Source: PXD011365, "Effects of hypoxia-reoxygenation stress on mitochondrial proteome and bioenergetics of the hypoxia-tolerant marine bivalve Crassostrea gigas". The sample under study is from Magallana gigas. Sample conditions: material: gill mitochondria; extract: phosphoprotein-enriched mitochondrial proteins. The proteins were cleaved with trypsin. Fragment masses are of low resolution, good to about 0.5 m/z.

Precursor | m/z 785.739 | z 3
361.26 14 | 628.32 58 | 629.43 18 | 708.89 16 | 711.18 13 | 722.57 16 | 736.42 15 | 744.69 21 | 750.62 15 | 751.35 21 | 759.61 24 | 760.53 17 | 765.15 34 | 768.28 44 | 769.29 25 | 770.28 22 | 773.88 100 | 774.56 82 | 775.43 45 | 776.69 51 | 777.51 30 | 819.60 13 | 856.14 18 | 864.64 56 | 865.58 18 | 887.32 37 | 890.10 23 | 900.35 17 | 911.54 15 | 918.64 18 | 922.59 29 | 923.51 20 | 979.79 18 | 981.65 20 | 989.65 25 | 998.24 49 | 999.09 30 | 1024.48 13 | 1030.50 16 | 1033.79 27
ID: KDLYANIVLSGGTTM[+15.9949]FPGIADR
Reliability: high, 90%
Lower-ranked matches: none found
Mods: oxidation on M15
Explained intensity: 27%
Observed mass: 2354.195 Da
Peaks accounted for: 361.26 is y3; 628.32 is y6; 629.43 is y6 M+1; 864.64 is b16^2; 918.64 is y18^2; 922.59 is y8; 923.51 is y8 M+1; 998.24 is b19^2; 1030.50 is b9; 1033.79 is b20^2